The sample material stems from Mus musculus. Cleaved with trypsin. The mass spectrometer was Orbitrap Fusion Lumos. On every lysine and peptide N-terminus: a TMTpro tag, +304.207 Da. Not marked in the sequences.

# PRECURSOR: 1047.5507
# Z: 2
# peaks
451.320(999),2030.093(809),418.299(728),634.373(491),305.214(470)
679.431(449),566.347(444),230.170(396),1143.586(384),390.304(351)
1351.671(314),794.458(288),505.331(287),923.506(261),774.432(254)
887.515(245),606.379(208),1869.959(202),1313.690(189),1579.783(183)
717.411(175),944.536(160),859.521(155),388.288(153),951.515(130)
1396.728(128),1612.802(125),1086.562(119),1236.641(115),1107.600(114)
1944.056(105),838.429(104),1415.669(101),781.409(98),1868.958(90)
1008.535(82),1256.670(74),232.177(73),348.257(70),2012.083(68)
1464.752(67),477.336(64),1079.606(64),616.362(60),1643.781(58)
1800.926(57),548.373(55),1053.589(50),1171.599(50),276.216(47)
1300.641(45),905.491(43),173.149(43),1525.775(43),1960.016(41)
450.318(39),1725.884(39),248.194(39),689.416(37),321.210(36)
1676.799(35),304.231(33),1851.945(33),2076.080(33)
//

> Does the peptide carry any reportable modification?
Yes, oxidation on M4.

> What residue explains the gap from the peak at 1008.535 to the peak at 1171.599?
A gap of 163.064 fits tyrosine (Y), residue mass 163.063.

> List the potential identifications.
{"LSEM[+15.9949]GLGYEDIDK": 0.99}

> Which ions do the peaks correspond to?
cleaved tag at 305.21 | a1 at 390.30 | b1 at 418.30 | y1 at 451.32 | a2 at 477.34 | b2 at 505.33 | y2 at 566.35 | a3 at 606.38 | b3-H2O at 616.36 | b3 at 634.37 | y3 at 679.43 | b4-CH4SO at 717.41 | b5-CH4SO at 774.43 | b4 at 781.41 | y4 at 794.46 | b5 at 838.43 | b6-CH4SO at 887.52 | y5-H2O at 905.49 | y5 at 923.51 | b7-CH4SO at 944.54 | b6 at 951.52 | b7 at 1008.54 | y6 at 1086.56 | b8-CH4SO at 1107.60 | y7 at 1143.59 | b8 at 1171.60 | b9-CH4SO at 1236.64 | y8 at 1256.67 | b9 at 1300.64 | y9 at 1313.69 | b10-CH4SO at 1351.67 | y10-CH4SO at 1396.73 | b10 at 1415.67 | b11-CH4SO at 1464.75 | y11-CH4SO at 1525.78 | b12-CH4SO at 1579.78 | y12-CH4SO at 1612.80 | b12 at 1643.78 | y12 at 1676.80

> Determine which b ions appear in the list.
b1, b2, b3, b4, b5, b6, b7, b8, b9, b10 and b12.

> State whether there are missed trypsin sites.
No, none.

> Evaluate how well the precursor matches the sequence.
Theoretical m/z = 1047.5497, thus error = +1.0 ppm.

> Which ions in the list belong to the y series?
y1, y2, y3, y4, y5, y6, y7, y8, y9 and y12.